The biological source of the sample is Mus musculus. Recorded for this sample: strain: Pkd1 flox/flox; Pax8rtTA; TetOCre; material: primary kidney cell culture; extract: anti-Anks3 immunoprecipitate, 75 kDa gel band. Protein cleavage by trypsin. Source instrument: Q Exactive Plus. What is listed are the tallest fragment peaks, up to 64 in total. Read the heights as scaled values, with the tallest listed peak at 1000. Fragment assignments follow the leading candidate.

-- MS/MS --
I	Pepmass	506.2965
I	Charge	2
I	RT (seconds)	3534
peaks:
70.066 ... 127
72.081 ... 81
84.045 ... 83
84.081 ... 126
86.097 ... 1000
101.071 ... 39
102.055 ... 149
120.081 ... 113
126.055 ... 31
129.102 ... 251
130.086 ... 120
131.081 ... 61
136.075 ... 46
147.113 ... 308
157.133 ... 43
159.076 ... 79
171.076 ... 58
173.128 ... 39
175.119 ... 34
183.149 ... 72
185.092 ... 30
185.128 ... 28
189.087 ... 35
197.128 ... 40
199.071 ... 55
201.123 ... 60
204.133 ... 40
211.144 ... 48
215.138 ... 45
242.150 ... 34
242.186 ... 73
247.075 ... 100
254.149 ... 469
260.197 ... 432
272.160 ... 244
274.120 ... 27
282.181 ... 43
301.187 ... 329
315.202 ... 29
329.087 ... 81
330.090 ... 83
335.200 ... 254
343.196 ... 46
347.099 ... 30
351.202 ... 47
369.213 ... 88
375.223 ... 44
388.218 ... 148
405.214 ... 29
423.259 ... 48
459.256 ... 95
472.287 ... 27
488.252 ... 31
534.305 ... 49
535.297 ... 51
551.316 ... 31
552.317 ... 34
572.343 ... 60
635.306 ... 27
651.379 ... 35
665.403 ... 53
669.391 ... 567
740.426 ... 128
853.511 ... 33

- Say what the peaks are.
  86.097 is Imm-L/I | 669.391 is y7 | 254.149 is b3-H2O | 301.187 is y3 | 147.113 is y1 | 335.200 is y7++ | 129.102 is y1-H2O | 272.160 is b3 | 388.218 is y4 | 740.426 is y8 | 70.066 is Imm-P | 84.081 is Imm-K-NH3 | 130.086 is y1-NH3 | 459.256 is y5 | 369.213 is int SLAP | 159.076 is b2 | 183.149 is int PL-CO | 131.081 is a2 | 201.123 is int SL | 572.343 is y6 | 211.144 is int PL | 343.196 is b4 | 282.181 is int LAP | 157.133 is int LA-CO | 204.133 is y2 | 173.128 is int SL-CO | 651.379 is y7-H2O | 853.511 is y9 | 185.092 is int SP | 315.202 is a4 | 185.128 is int LA

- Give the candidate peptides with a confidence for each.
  {"ASLAPLASPGK": "99%"}

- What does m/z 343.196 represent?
  m/z 343.196 corresponds to b4, i.e. the first 4 residues (ASLA), charge 1+.

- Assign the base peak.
  Identity of m/z 86.097: Imm-L/I - the immonium ion of leucine or isoleucine.